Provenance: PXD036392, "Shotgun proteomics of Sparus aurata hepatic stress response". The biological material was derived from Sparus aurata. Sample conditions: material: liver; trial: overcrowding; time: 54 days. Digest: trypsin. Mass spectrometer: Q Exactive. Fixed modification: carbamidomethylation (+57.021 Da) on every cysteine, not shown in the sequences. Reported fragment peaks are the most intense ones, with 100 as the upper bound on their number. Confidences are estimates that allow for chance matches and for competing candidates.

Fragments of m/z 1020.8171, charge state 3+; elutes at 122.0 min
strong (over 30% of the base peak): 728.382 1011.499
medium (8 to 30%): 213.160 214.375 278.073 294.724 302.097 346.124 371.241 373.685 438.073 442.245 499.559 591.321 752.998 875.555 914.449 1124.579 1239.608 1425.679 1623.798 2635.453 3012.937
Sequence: AISEEGDVLLAYEMNGEDIPADHGYPVR
Confidence: very likely, 90%
Alternative assignments: none close
Precursor mass error: +3.7 ppm
Share of listed intensity explained: 64%
Backbone bonds with an ion: 8 of 27
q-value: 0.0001
Protein match: Sulfite oxidase, mitochondrial (SUOX, A0A671Y9Y1)
Residues: 352-379
Neutral mass: 3059.429 Da
Stretches of unproven order: A1-L9, L10-N15, G16-E17, P20-D22, G24-Y25, P26-R28
Fragment assignments: {"371.24": "y3", "591.32": "y5", "728.38": "y6", "1011.50": "y9", "1124.58": "y10", "1239.61": "y11", "1425.68": "y13", "914.45": "b9", "213.16": "int VL", "302.10": "int EGD", "346.12": "int SEE"}